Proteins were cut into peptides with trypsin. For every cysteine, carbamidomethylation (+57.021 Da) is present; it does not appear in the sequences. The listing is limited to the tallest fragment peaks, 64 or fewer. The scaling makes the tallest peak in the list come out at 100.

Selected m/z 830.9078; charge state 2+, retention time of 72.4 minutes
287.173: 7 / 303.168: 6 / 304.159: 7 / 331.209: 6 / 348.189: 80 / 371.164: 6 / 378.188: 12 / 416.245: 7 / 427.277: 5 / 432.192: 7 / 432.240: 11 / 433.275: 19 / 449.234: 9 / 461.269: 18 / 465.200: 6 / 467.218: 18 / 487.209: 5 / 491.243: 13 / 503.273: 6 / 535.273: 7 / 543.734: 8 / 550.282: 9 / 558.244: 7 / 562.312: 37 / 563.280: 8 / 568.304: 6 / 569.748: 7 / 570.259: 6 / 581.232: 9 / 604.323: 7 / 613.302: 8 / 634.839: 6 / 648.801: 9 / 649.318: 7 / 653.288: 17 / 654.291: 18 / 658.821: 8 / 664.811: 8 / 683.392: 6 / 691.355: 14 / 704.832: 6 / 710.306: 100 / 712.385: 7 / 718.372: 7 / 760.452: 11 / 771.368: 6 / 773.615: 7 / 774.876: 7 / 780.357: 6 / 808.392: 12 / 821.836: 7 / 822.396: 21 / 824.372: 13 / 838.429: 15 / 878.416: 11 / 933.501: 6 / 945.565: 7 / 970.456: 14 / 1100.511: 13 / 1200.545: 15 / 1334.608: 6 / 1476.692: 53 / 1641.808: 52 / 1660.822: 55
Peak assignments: 304.16 = y2, 467.22 = y3, 653.29 = y5, 710.31 = y6, 970.46 = y8, 1200.55 = y10, 1476.69 = y12, 348.19 = b3, 461.27 = b4, 691.36 = b6, 838.43 = b7, 648.80 = y11-NH3^2+, 933.50 = b8-H2O, 433.28 = a4, 822.40 = precursor-NH3^2+, 449.23 = int. AYLT, 491.24 = int. LTEF
Best hit: IAYLTEFLGGEYER
Match confidence: 0.99
Mods: none | Molecular formula: C77H113N17O24 | Calculated mass: 1659.8144 Da | Explained intensity: 47% | Backbone bonds with an ion: 9 of 13 | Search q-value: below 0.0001 | Residues whose order the peaks leave open: I1-A2, T5-E6, G10-E11, E13-R14